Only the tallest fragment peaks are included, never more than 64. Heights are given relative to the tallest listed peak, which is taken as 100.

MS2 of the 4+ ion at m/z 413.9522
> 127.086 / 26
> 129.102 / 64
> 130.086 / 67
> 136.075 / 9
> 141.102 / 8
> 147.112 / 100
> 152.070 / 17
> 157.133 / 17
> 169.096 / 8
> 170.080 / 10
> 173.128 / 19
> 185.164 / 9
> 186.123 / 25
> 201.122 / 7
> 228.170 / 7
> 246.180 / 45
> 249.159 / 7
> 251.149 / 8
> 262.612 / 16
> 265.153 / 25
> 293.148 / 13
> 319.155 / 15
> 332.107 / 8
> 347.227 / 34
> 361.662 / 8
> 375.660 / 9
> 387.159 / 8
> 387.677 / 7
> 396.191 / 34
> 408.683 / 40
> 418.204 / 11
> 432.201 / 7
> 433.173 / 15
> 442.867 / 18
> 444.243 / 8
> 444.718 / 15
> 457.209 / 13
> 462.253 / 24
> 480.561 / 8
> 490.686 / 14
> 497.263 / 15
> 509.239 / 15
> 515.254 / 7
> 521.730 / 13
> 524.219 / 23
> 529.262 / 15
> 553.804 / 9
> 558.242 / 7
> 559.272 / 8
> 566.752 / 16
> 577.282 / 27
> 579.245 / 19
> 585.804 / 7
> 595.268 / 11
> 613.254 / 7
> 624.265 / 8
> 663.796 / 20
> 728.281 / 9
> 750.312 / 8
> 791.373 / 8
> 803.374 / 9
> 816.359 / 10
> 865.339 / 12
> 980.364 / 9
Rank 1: NVIHDRDPEDDTVK
Confidence: 0.99
Modified residues: none
Molecular formula: C68H109N21O27
Calculated mass: 1651.7802 Da
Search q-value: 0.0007
Source protein: Annexin (LOC115592787, A0A671XRZ8)
Protein positions: 10-23
Neutral mass: 1651.780 Da
Order taken from the database: N1-V2, D5-D7, P8-E9
Peak identities: y1-18 (129.102) | y1-17 (130.086) | y1 (147.112) | a2 (186.123) | y2-18 (228.170) | y2 (246.180) | internal-DDT (332.107) | y3 (347.227) | internal-DRD (387.159) | y11^3 (442.867) | y4-18 (444.243) | y4 (462.253) | y12^3 (480.561) | internal-HDRD (524.219) | y5-18 (559.272) | y5 (577.282) | y10^2 (595.268) | y11^2 (663.796) | y7 (803.374)

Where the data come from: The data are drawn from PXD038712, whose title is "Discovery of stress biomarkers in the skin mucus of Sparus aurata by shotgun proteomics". organism=Sparus aurata. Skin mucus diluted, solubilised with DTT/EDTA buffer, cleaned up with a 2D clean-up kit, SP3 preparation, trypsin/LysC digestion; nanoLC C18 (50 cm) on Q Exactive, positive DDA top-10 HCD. Digest: trypsin. Measurements were performed with Q Exactive as the instrument.